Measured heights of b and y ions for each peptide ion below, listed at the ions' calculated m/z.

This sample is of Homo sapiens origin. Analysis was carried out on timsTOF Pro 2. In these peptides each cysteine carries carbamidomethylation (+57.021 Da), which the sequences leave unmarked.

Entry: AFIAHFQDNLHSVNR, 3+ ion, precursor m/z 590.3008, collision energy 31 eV
{289.162, 214} (y2)
{306.664, 56} (y5^2)
{332.197, 214} (b3)
{388.230, 296} (y3)
{403.234, 277} (b4)
{420.228, 425} (y7^2)
{475.262, 1000} (y4)
{477.741, 51} (y8^2)
{522.749, 333} (b9^2)
{540.293, 243} (b5)
{541.771, 350} (y9^2)
{612.321, 313} (y5)
{615.305, 303} (y10^2)
{647.820, 721} (b11^2)
{683.834, 274} (y11^2)
{687.361, 265} (b6)
{691.336, 480} (b12^2)
{719.353, 653} (y12^2)
{725.405, 175} (y6)
{775.895, 699} (y13^2)
{815.420, 87} (b7)
{839.448, 126} (y7)
{849.429, 189} (y14^2)
{930.447, 199} (b8)
{954.475, 177} (y8)
{1044.490, 366} (b9)
{1082.534, 301} (y9)
{1157.574, 49} (b10)
{1229.602, 340} (y10)

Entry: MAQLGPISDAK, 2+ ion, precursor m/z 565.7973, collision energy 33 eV
{331.143, 714} (b3)
{420.209, 988} (y4)
{630.346, 354} (y6)
{687.367, 969} (y7)
{800.451, 1000} (y8)
{928.510, 441} (y9)
{999.547, 813} (y10)

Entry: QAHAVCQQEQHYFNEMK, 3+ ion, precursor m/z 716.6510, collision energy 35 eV
{337.162, 730} (b3)
{407.196, 315} (y3)
{484.718, 590} (y7^2)
{521.239, 522} (y4)
{659.291, 388} (b11^2)
{677.298, 354} (y10^2)
{740.823, 1000} (b12^2)
{795.357, 320} (b7)
{831.371, 382} (y6)
{871.379, 657} (b14^2)
{906.396, 657} (y14^2)
{968.429, 287} (y7)
{974.925, 461} (y15^2)
{1001.420, 388} (b16^2)
{1096.488, 214} (y8)

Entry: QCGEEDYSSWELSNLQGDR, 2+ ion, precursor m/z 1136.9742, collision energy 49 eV
{347.167, 655} (y3)
{475.161, 845} (b4)
{475.226, 811} (y4)
{588.310, 767} (y5)
{719.230, 836} (b6)
{789.385, 604} (y7)
{882.293, 854} (b7)
{902.469, 267} (y8)
{969.325, 569} (b8)
{1031.512, 224} (y9)
{1056.357, 1000} (b9)
{1217.591, 698} (y10)
{1242.437, 689} (b10)
{1304.623, 517} (y11)
{1371.479, 354} (b11)
{1391.655, 517} (y12)
{1571.595, 302} (b13)

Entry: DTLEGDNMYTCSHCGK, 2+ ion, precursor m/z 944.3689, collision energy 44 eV
{459.209, 702} (b4)
{501.224, 702} (y4)
{516.230, 1000} (b5)
{588.256, 629} (y5)
{748.286, 686} (y6)
{849.334, 791} (y7)
{1012.398, 589} (y8)
{1143.438, 379} (y9)
{1257.481, 113} (y10)
{1524.573, 347} (b13)
{1558.572, 387} (y13)

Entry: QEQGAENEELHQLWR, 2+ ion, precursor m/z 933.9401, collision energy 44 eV
{258.108, 747} (b2)
{361.198, 986} (y2)
{386.167, 500} (b3)
{474.282, 514} (y3)
{602.341, 268} (y4)
{739.400, 1000} (y5)
{852.484, 563} (y6)
{981.526, 303} (y7)
{1110.569, 880} (y8)
{1224.612, 493} (y9)
{1424.692, 63} (y11)
{1481.713, 303} (y12)

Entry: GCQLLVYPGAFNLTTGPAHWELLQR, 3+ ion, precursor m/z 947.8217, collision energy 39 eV
{218.059, 67} (b2)
{346.118, 377} (b3)
{459.202, 363} (b4)
{529.346, 130} (y4)
{572.286, 653} (b5)
{603.823, 125} (y10^2)
{654.346, 183} (y11^2)
{658.388, 118} (y5)
{671.354, 1000} (b6)
{704.870, 220} (y12^2)
{818.434, 218} (y14^2)
{834.418, 456} (b7)
{844.468, 187} (y6)
{891.968, 132} (y15^2)
{927.487, 188} (y16^2)
{955.997, 194} (y17^2)
{981.526, 166} (y7)
{1004.524, 708} (y18^2)
{1052.564, 70} (y8)
{1086.055, 720} (y19^2)
{1135.589, 683} (y20^2)
{1149.616, 150} (y9)
{1192.131, 201} (y21^2)
{1206.638, 141} (y10)
{1248.674, 393} (y22^2)
{1270.144, 197} (b23^2)
{1312.703, 204} (y23^2)
{1320.641, 33} (b12)
{1408.733, 60} (y12)
{1635.860, 100} (y14)

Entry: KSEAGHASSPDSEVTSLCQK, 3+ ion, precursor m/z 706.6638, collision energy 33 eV
{138.089, 56} (y2^2)
{548.286, 745} (y4)
{577.757, 944} (b12^2)
{632.298, 633} (y11^2)
{681.331, 565} (b7)
{736.366, 764} (y6)
{855.396, 1000} (b9)

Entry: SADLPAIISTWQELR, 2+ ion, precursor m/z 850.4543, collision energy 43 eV
{274.103, 425} (b3)
{288.203, 229} (y2)
{387.187, 428} (b4)
{417.246, 334} (y3)
{484.240, 222} (b5)
{545.304, 334} (y4)
{555.277, 752} (b6)
{668.361, 338} (b7)
{731.383, 545} (y5)
{781.445, 222} (b8)
{832.431, 211} (y6)
{868.477, 308} (b9)
{919.463, 1000} (y7)
{1032.547, 639} (y8)
{1145.631, 282} (y9)
{1155.604, 147} (b11)
{1216.668, 304} (y10)
{1313.721, 955} (y11)
{1426.805, 162} (y12)

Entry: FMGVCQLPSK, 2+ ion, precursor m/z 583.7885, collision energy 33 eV
{279.116, 143} (b2)
{331.198, 741} (y3)
{336.138, 421} (b3)
{444.282, 514} (y4)
{572.340, 424} (y5)
{732.371, 377} (y6)
{831.439, 227} (y7)
{836.379, 128} (b7)
{888.461, 1000} (y8)
{1019.501, 280} (y9)
{1020.464, 203} (b9)

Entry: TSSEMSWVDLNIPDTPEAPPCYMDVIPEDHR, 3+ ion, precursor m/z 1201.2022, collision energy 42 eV
{312.178, 708} (y2)
{490.743, 174} (y8^2)
{623.234, 708} (b6)
{653.300, 569} (y5)
{766.384, 625} (y6)
{814.863, 1000} (y13^2)
{1013.953, 611} (y17^2)
{1119.993, 535} (y19^2)
{1176.535, 660} (y20^2)
{1233.557, 465} (y21^2)
{1274.583, 653} (y10)
{1397.147, 528} (y24^2)

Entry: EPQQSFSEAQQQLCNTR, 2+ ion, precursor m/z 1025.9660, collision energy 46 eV
{390.210, 1000} (y3)
{483.220, 380} (b4)
{550.240, 549} (y4)
{570.252, 113} (b5)
{663.324, 544} (y5)
{717.320, 338} (b6)
{791.383, 930} (y6)
{804.352, 235} (b7)
{919.441, 423} (y7)
{1004.432, 178} (b9)
{1047.500, 211} (y8)
{1118.537, 263} (y9)
{1247.580, 423} (y10)
{1334.612, 310} (y11)
{1568.712, 296} (y13)

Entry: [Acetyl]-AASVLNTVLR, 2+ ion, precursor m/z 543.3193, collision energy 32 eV
{288.203, 1000} (y2)
{488.319, 849} (y4)
{602.362, 633} (y5)
{715.446, 597} (y6)
{814.515, 561} (y7)
{901.547, 503} (y8)
{972.584, 496} (y9)